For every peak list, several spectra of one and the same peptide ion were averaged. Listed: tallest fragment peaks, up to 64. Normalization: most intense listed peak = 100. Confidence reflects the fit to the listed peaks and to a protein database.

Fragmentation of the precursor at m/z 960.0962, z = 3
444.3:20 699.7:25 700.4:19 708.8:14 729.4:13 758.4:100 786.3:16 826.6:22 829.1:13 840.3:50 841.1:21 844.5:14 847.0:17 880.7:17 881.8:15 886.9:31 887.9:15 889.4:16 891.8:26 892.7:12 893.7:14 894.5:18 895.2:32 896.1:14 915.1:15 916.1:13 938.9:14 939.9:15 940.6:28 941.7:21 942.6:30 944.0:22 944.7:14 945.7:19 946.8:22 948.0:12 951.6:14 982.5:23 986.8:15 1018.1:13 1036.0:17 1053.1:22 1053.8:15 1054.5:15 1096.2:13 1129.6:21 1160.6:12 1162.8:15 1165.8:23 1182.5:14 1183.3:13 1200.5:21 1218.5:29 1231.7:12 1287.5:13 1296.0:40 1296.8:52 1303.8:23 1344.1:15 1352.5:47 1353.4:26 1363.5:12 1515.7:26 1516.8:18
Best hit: [Dimethyl]-SGEAAGPMGPVFSSLVYEEES[Phospho]DNELK[Dimethyl]
Est. probability: 0.80
Other candidates: [Dimethyl]-SGEAAGPMGPVFSSLVY[Phospho]EEESDNELK[Dimethyl], 0.10
The site of the modification is ambiguous.
Organism: Arabidopsis thaliana
Matched peaks for the first candidate: [(444.3, "b5+"), (708.8, "b15++"), (729.4, "b8+"), (758.4, "b16++"), (786.3, "b9+"), (826.6, "y14-H3PO4++"), (840.3, "b17++"), (844.5, "y7-H3PO4+"), (982.5, "b11+"), (1129.6, "b12+"), (1182.5, "y9-H2O+ or b23-H3PO4++"), (1200.5, "y9+"), (1231.7, "b23++"), (1296.0, "b24++"), (1303.8, "b25-H3PO4++"), (1352.5, "b25++"), (1363.5, "y10+"), (1515.7, "b16+"), (1516.8, "b16+ isotope")]

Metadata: The biological material was derived from Arabidopsis thaliana. The technique used to fragment the peptides was CID. Low-resolution MS/MS; allow 0.5 m/z on fragment masses.